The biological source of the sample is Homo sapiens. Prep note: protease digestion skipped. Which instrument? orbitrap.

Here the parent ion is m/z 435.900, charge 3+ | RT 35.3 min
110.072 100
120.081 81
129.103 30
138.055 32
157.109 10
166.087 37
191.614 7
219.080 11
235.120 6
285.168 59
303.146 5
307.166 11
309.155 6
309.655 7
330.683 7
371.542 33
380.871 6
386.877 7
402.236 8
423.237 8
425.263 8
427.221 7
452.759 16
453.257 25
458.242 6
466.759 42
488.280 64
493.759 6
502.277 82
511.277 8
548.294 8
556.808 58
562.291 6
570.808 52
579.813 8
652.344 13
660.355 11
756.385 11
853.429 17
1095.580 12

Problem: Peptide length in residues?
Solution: It contains 11 residues.

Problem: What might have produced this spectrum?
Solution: RQPAPPREAHF 0.99

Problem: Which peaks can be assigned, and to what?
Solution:
110.072 imm(H)
120.081 imm(F)
166.087 y1
191.614 b3(2+)
285.168 b2
303.146 y2
402.236 b7(2+)
425.263 a4
427.221 y7(2+)
453.257 b4
458.242 b8-17(2+)
466.759 b8(2+)
493.759 b9-17(2+)
502.277 b9(2+)
562.291 b10-17(2+)
570.808 b10(2+)
756.385 y6
853.429 y7

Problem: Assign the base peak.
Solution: You are looking at imm(H) at m/z 110.072, which corresponds to the immonium ion of histidine.

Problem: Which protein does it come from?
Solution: Large ribosomal subunit protein eL21 (RPL21, P46778), residues 130 to 140.